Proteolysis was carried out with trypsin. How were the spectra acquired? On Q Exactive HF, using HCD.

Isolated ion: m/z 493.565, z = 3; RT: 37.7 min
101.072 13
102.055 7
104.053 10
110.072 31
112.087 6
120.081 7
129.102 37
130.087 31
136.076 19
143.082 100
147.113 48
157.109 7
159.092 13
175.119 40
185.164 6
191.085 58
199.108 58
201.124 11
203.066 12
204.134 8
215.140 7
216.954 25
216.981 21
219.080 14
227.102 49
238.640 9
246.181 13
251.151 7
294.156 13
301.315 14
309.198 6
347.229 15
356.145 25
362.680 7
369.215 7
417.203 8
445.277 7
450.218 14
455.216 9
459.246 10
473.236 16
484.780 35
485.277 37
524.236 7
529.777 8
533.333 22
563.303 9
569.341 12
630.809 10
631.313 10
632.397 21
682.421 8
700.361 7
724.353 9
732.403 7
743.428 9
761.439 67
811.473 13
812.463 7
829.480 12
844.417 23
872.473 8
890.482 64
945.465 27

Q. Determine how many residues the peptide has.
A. It has 14 residues.

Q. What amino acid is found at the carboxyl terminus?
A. Lysine [K].

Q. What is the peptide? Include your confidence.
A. SMSDLTGSHLSSEK (confidence 99%)

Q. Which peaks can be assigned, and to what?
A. 102.055 imm. E, 104.053 imm. M, 110.072 imm. H, 129.102 y(1)-18, 130.087 y(1)-17, 147.113 y(1), 191.085 a(2), 219.080 b(2), 450.218 y(4), 473.236 y(9)^2, 529.777 y(10)^2, 563.303 y(5), 630.809 y(12)^2, 631.313 y(12)^2 iso1, 700.361 y(6), 844.417 y(8), 945.465 y(9)